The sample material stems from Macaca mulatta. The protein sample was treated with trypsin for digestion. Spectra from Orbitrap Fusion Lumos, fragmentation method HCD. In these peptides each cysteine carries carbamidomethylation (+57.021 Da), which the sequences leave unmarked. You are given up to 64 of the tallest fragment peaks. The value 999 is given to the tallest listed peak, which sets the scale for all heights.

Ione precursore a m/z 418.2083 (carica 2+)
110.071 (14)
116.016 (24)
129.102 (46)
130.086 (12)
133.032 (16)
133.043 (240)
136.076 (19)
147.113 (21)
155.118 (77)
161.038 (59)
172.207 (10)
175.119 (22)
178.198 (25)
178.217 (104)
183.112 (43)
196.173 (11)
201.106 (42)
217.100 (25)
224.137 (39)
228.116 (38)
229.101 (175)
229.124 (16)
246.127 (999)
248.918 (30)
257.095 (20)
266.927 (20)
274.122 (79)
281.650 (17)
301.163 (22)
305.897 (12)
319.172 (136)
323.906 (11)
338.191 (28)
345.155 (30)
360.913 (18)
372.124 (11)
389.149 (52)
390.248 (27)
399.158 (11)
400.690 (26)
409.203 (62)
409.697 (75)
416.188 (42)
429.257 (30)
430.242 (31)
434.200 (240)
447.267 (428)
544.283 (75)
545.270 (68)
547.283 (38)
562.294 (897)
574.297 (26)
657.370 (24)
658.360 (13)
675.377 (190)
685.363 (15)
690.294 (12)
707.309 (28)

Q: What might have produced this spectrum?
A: CLDGSRK
Posterior probability: 98%
Next best: none found

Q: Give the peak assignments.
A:
mz,ion
129.102,y1-H2O
130.086,y1-NH3
133.043,a1
147.113,y1
224.137,y4 2+
246.127,a2
274.122,b2
281.650,y5 2+
301.163,internal-GSR
338.191,y6 2+
345.155,b6 2+
389.149,b3
390.248,y3
409.203,parent-H2O 2+
409.697,parent-NH3 2+
416.188,internal-DGSR
429.257,y4-H2O
430.242,y4-NH3
447.267,y4
544.283,y5-H2O
545.270,y5-NH3
562.294,y5
657.370,y6-H2O
675.377,y6